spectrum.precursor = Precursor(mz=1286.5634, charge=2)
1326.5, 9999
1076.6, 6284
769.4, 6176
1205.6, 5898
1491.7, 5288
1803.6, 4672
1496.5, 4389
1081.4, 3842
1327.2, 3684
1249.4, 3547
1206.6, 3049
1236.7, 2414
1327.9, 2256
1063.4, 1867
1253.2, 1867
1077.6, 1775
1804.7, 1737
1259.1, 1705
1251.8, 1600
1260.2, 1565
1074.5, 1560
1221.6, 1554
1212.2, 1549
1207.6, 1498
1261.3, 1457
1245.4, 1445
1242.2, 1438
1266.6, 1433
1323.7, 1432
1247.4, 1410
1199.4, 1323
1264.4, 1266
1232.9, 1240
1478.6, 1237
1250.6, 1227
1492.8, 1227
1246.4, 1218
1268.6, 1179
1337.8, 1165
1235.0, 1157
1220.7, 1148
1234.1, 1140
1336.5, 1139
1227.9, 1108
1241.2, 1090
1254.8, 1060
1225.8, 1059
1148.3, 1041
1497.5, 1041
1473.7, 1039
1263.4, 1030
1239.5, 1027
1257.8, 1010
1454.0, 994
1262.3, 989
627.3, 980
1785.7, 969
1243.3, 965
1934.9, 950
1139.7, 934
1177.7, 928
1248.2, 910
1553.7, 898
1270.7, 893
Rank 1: SSSDTC[+57.0215]GPC[+57.0215]EPASC[+57.0215]PPLPPLGC[+57.0215]LL
Confidence: fairly confident
Molecular formula: C106H170N28O38S4
Theoretical neutral mass: 2571.1114 Da
Precursor mass error: +0.3 ppm
Matched intensity: 40%
Bond coverage: 6 of 23
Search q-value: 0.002
Observed mass: 2571.112 Da
Peptide ends: one end was not made by the enzyme
Residues whose order the peaks leave open: S1-C6, G7-E10, P11-A12, P15-L17, P18-L24
Assignments: y10 at 1076.6, y7 at 769.4, y14 at 1491.7, b17 at 1803.6, b14 at 1496.5, b10 at 1081.4, b12 at 1249.4, y11 at 1236.7, b10-H2O at 1063.4, y10 iso1 at 1077.6, b17 iso1 at 1804.7, y12 at 1323.7, b14-H2O at 1478.6, y14 iso1 at 1492.8, b13 at 1336.5, b14 iso1 at 1497.5, b17-H2O at 1785.7, y18 at 1934.9

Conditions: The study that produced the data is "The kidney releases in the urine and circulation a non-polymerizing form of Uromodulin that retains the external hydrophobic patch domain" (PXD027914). Species of origin: Homo sapiens. Conditions of this sample: method: Orbitrap Fusion Lumos, chymotrypsin digest, CID. The protease here was chymotrypsin. Fragmentation was carried out by CID. Low-resolution MS/MS; allow 0.5 m/z on fragment masses.